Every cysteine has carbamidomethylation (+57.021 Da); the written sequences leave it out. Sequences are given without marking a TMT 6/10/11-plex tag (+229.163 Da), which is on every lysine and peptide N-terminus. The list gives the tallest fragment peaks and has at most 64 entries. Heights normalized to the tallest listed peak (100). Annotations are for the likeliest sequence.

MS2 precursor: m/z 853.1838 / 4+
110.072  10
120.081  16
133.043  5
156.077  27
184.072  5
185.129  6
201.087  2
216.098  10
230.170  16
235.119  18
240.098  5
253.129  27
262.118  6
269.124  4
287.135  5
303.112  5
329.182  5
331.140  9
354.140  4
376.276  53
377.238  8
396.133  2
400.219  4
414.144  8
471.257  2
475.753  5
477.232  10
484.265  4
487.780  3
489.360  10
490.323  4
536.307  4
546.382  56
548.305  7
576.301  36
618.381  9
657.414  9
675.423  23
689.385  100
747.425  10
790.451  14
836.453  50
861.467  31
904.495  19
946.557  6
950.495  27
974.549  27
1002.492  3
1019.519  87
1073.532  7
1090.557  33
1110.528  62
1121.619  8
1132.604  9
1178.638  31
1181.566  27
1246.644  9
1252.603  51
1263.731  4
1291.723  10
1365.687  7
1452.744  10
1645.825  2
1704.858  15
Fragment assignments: 120.081 (immonium F), 133.043 (immonium C(cam)), 185.129 (internal AL), 201.087 (internal AE), 216.098 (internal SQ), 230.170 (whole tag), 262.118 (internal FN), 269.124 (internal ASQ-18), 287.135 (internal ASQ), 303.112 (internal CAA), 329.182 (internal SQI), 376.276 (y1), 400.219 (internal LASQ), 477.232 (b2), 489.360 (y2), 546.382 (y3), 548.305 (a3), 576.301 (b3), 657.414 (y4-18), 675.423 (y4), 689.385 (b4), 790.451 (y5), 836.453 (b5), 904.495 (y6), 950.495 (b6), 1002.492 (y7-17), 1019.519 (y7), 1110.528 (b7), 1132.604 (y8), 1181.566 (b8), 1246.644 (y9), 1252.603 (b9), 1365.687 (b10), 1645.825 (y13)
Interpretation: SCVLFNCAALASQIAAEQNLDNDEGLK [almost certain, 99%]
Modifications: only the fixed ones
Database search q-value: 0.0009
Protein: Programmed cell death 6-interacting protein (PDCD6IP, Q8WUM4)
Protein's organism: Homo sapiens
Residues whose order the peaks leave open: S1-C2, A11-I14, A15-Q18

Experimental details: The sample comes from Homo sapiens. Experimental condition: strain: hiPSC-derived retinal pigment epithelium (from IMR-90 fibroblast iPSCs); material: cells. Digested with trypsin. Instrument: Q Exactive. Processing: isotope clusters collapsed and converted to charge 1; other peaks left as measured.